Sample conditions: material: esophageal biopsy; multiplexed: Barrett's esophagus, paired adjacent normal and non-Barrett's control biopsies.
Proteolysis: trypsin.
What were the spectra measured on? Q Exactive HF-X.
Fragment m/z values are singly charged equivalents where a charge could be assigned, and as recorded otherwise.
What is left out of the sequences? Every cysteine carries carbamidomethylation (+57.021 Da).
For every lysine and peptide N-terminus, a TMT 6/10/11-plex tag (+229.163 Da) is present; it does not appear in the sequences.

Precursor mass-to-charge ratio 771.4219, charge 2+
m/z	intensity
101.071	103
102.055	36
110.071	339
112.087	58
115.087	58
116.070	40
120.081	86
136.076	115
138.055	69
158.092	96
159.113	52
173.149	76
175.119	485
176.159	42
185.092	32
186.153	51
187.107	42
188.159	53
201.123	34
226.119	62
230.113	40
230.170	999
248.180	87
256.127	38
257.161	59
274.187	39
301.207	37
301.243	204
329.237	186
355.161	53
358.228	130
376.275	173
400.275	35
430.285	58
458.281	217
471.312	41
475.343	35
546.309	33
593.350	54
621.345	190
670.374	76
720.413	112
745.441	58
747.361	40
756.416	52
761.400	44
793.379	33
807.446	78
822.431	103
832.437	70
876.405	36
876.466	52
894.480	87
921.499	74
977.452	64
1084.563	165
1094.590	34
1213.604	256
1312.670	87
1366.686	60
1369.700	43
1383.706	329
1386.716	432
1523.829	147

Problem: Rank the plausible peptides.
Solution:
1) VEYVSSLSSSVR | 0.99

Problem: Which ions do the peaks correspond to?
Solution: y1 175.12, y2 274.19, y8 822.43, y9 921.50, y10 1084.56, y11 1213.60, b1 329.24, b2 458.28, b3 621.35, b4 720.41, b5 807.45, b6 894.48, b8 1094.59, y1-NH3 158.09, y2-NH3 257.16, b6-H2O 876.47, a1 301.24, a2 430.29, a3 593.35, imm E 102.06, imm R-NH3 112.09, imm Y 136.08, whole tag 230.17

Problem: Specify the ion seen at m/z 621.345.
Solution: You are looking at b3 at m/z 621.345, which corresponds to the first 3 residues (VEY), charge 1+.

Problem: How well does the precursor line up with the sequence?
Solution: The deviation from the calculated m/z of 771.4223 is -0.5 ppm.